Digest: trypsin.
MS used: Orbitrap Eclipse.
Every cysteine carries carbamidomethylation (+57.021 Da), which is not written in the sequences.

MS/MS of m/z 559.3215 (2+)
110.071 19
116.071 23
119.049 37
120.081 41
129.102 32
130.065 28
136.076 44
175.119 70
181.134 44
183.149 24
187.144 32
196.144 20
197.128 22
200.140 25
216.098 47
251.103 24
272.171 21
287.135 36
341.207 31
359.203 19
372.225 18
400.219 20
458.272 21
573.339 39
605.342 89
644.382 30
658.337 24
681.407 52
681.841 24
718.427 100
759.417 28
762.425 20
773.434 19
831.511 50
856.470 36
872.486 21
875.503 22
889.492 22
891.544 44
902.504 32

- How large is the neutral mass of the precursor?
  1116.628 Da, found by subtracting 1.00728 from the m/z and multiplying the difference by 2.

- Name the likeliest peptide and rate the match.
  SGAALIFVSPR (prob. 99%)

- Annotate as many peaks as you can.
  120.081 = imm. F, 175.119 = y1, 216.098 = b3, 272.171 = y2, 287.135 = b4, 359.203 = y3, 372.225 = a5, 400.219 = b5, 458.272 = y4, 605.342 = y5, 718.427 = y6, 831.511 = y7

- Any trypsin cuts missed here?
  No missed sites.

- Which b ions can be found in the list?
  b3, b4 and b5.

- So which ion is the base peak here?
  The signal at m/z 718.427 is annotated y6: the last 6 residues (IFVSPR), charge 1+.

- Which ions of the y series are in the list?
  y1, y2, y3, y4, y5, y6 and y7.